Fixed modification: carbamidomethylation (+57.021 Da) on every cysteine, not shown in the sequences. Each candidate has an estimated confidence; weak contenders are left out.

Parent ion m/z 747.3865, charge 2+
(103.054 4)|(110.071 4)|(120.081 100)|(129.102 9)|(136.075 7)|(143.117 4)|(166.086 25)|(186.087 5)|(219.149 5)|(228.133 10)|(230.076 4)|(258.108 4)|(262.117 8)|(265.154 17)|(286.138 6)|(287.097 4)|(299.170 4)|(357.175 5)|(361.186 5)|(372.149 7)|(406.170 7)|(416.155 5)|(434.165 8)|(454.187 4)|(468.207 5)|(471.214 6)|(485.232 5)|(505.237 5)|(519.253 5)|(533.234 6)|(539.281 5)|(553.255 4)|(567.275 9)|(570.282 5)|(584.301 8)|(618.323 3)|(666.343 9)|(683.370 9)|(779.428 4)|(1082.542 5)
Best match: LNAGEVVIGDGGFVF (near certain, 98%)
Modifications: none; Formula: C69H104N16O21; Calculated monoisotopic mass: 1492.7562 Da; Cleavages seen: 8 of 14; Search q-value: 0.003; Order taken from the database: L1-N2, G4-E5, I8-G12
Identified fragments:
m/z 120.081: immonium F
m/z 166.086: y1
m/z 265.154: y2
m/z 228.133: b2
m/z 666.343: b7-NH3
m/z 683.370: b7
m/z 567.275: b6-NH3
m/z 584.301: b6
m/z 262.117: internal-GGF
m/z 372.149: internal-NAGE
m/z 286.138: internal-GEV
m/z 1082.542: b12
m/z 186.087: internal-NA
m/z 468.207: b5-NH3
m/z 361.186: internal-GGFV
m/z 357.175: internal-AGEV
m/z 485.232: b5
m/z 230.076: internal-GDG
m/z 258.108: internal-AGE
m/z 779.428: b8-NH3
m/z 287.097: internal-GDGG
m/z 299.170: b3

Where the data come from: Sample conditions: material: liver. Digested with trypsin. For these spectra the fragmentation method was HCD.